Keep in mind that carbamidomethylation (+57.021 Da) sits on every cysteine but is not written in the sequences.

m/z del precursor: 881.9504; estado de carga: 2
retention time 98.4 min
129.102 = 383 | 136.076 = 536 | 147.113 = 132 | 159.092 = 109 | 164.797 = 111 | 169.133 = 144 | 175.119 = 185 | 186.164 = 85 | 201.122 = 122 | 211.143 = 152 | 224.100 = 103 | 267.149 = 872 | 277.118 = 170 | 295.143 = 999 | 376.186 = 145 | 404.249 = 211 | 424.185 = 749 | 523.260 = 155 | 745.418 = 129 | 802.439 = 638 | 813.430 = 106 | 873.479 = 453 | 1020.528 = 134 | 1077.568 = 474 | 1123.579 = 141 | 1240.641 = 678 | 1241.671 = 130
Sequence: FFEVYGFAGPMLSVAK
Conf.: 0.99
PTMs: none | Molecular formula: C86H123N17O21S | Calculated mass: 1761.8800 Da | Matched intensity: 83% | Observed mass: 1761.886 Da | Order taken from the database: G6-F7, P10-L12, S13-A15
Peak identities: 129.102 y1-H2O; 136.076 Y immonium; 147.113 y1; 201.122 y2-NH3; 267.149 a2; 277.118 internal FE; 295.143 b2; 376.186 internal FEV; 404.249 y4; 424.185 b3; 523.260 b4; 745.418 y7; 802.439 y8; 873.479 y9; 1077.568 y11; 1240.641 y12

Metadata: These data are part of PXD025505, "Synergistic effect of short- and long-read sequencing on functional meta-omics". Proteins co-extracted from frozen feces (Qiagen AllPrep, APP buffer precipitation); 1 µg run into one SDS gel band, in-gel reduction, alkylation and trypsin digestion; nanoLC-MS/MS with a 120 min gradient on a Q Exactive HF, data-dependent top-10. Sample details: organism: human gut metagenome; material: feces; clinical group: healthy; extract: protein fraction from sequential DNA/RNA/protein extraction, in-gel tryptic digest. Cleaved with trypsin. The measurements were made on Q Exactive HF.